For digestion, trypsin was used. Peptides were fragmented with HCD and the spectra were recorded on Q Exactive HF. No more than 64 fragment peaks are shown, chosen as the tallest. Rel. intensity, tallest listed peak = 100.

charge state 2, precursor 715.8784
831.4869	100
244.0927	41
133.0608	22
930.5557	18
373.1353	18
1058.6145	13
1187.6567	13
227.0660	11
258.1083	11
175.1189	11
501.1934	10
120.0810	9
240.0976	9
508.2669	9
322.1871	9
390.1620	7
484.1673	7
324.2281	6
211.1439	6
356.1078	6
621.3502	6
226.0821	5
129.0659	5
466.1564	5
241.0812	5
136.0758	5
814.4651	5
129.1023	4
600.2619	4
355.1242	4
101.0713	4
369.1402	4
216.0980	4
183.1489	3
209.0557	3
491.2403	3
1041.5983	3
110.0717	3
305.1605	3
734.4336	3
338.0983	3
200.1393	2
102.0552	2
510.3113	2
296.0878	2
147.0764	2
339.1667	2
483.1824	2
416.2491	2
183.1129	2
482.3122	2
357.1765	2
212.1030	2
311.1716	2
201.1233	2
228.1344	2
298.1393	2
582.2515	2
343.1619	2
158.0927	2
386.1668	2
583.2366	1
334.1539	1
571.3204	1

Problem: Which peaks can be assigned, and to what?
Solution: 175.12 = y(1), 322.19 = y(2), 508.27 = y(3), 621.35 = y(4), 734.43 = y(5), 831.49 = y(6), 416.25 = y(6)(2+), 930.56 = y(7), 1058.61 = y(8), 1187.66 = y(9), 244.09 = b(2), 373.14 = b(3), 501.19 = b(4), 600.26 = b(5), 158.09 = y(1)-NH3, 305.16 = y(2)-NH3, 491.24 = y(3)-NH3, 814.47 = y(6)-NH3, 226.08 = b(2)-H2O, 227.07 = b(2)-NH3, 355.12 = b(3)-H2O, 356.11 = b(3)-NH3, 483.18 = b(4)-H2O, 484.17 = b(4)-NH3, 582.25 = b(5)-H2O, 583.24 = b(5)-NH3, 216.10 = a(2), 183.15 = internal-PL-CO, 200.14 = internal-QV-CO, 211.14 = internal-PL, 228.13 = internal-QV, 240.10 = internal-QE-H2O, 258.11 = internal-QE, 324.23 = internal-PLL, 334.15 = internal-WF, 339.17 = internal-EQV-H2O, 357.18 = internal-EQV, 386.17 = internal-QEQ, 510.31 = internal-PLLW, 101.07 = imm(Q), 102.06 = imm(E), 120.08 = imm(F)

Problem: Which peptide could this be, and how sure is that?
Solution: DQEQVPLLWFR
Match probability: 99%

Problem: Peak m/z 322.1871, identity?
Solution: The peak at m/z 322.1871 comes from y(2), that is, the last 2 residues (FR), charge 1+.

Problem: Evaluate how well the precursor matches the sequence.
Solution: Using the theoretical m/z of 715.8750, one obtains an error of +4.8 ppm.